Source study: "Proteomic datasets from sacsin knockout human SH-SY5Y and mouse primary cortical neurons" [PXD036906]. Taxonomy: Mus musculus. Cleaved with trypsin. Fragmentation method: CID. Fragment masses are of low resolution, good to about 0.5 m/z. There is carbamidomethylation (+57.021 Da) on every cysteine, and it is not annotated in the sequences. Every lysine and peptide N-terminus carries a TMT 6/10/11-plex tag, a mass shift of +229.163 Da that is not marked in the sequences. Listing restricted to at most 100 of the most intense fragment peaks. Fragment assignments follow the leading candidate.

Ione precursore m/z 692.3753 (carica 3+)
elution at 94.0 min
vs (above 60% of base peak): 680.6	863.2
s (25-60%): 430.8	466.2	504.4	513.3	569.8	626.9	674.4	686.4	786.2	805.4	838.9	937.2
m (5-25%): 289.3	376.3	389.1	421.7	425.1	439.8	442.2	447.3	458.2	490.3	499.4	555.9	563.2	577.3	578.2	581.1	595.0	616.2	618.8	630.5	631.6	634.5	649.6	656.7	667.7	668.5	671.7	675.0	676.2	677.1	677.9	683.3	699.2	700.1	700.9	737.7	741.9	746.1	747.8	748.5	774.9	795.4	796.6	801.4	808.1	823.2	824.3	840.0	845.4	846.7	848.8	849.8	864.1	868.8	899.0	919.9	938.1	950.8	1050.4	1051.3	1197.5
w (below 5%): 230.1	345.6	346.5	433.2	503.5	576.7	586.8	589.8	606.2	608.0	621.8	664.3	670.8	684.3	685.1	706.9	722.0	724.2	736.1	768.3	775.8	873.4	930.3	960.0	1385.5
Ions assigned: y4 at 466.2, y5 at 581.1, y7 at 823.2, y8 at 937.2, y9 at 1050.4, y10 at 1197.5, y12 at 1385.5, b3 at 577.3, b3++ at 289.3, b5++ at 389.1, b6++ at 439.8, b7++ at 513.3, b8++ at 569.8, b9++ at 626.9, b11++ at 747.8, b12++ at 805.4, b13++ at 848.8, b15++ at 950.8, y5-H2O at 563.2, parent-H2O+++ at 686.4, b3 isotope at 578.2, y7 isotope at 824.3, y8 isotope at 938.1, y9 isotope at 1051.3
Top candidate: PLHISTFINELDSGFR
Match confidence: very strong
Could also be: none found
Modifications: only the fixed ones; Formula: C92[13C]4H148N23[15N]O27; Precursor error: -0.5 ppm; Intensity explained: 35%; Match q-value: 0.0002; Protein: Translin (Tsn, Q62348); Residues: 167-182